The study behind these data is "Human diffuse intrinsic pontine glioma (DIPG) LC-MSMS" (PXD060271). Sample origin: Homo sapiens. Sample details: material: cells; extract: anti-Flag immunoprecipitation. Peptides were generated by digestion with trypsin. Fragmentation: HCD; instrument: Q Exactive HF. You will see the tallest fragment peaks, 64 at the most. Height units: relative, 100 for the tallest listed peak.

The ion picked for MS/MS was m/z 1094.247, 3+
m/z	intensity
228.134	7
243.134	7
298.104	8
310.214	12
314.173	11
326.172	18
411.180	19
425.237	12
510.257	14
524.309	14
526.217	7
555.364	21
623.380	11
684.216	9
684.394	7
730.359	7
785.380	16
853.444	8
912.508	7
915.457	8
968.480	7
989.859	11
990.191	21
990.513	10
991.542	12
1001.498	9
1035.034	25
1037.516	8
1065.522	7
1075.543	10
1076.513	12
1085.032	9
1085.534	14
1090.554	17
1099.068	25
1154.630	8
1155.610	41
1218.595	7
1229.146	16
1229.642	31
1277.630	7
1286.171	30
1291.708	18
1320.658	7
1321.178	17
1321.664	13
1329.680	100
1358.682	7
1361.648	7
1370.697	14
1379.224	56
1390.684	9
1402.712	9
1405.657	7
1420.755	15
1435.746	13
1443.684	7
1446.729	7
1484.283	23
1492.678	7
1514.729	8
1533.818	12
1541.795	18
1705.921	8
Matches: {"VVDPIVSNFLQSFETAIEHNKEVEPLLGR": "almost certain, 99%"}
PTMs: none | Formula: C148H234N38O46 | Backbone bonds with an ion: 18 of 28 | Protein: DNA-directed RNA polymerase III subunit RPC1 (POLR3A, O14802) | Position in protein: 185-213 | Observed mass: 3279.719 Da | Order not fixed by the main ion series: S12-E14, T15-A16, N20-K21, E22-V23, P25-R29
Ion assignments:
228.134	7	n/a
243.134	7	int. IE
298.104	8	n/a
310.214	12	int. PIV
314.173	11	b3
326.172	18	int. DPI
411.180	19	n/a
425.237	12	int. VDPI
510.257	14	n/a
524.309	14	b5
526.217	7	n/a
555.364	21	y5
623.380	11	b6
684.216	9	n/a
684.394	7	y6
730.359	7	n/a
785.380	16	n/a
853.444	8	n/a
912.508	7	y8
915.457	8	n/a
968.480	7	n/a
989.859	11	y26 3+
990.191	21	y26 3+ iso1
990.513	10	n/a
991.542	12	n/a
1001.498	9	n/a
1035.034	25	y18 2+
1037.516	8	n/a
1065.522	7	n/a
1075.543	10	n/a
1076.513	12	n/a
1085.032	9	n/a
1085.534	14	n/a
1090.554	17	y19-NH3 2+
1099.068	25	y19 2+
1154.630	8	y10
1155.610	41	y20 2+
1218.595	7	n/a
1229.146	16	y21 2+
1229.642	31	y21 2+ iso1
1277.630	7	y22-NH3 2+
1286.171	30	y22 2+
1291.708	18	y11
1320.658	7	y23-H2O 2+
1321.178	17	y23-NH3 2+
1321.664	13	n/a
1329.680	100	y23 2+
1358.682	7	n/a
1361.648	7	n/a
1370.697	14	y24-NH3 2+
1379.224	56	y24 2+
1390.684	9	n/a
1402.712	9	n/a
1405.657	7	n/a
1420.755	15	y12
1435.746	13	y25 2+
1443.684	7	n/a
1446.729	7	n/a
1484.283	23	y26 2+
1492.678	7	n/a
1514.729	8	n/a
1533.818	12	y13
1541.795	18	y27 2+
1705.921	8	y15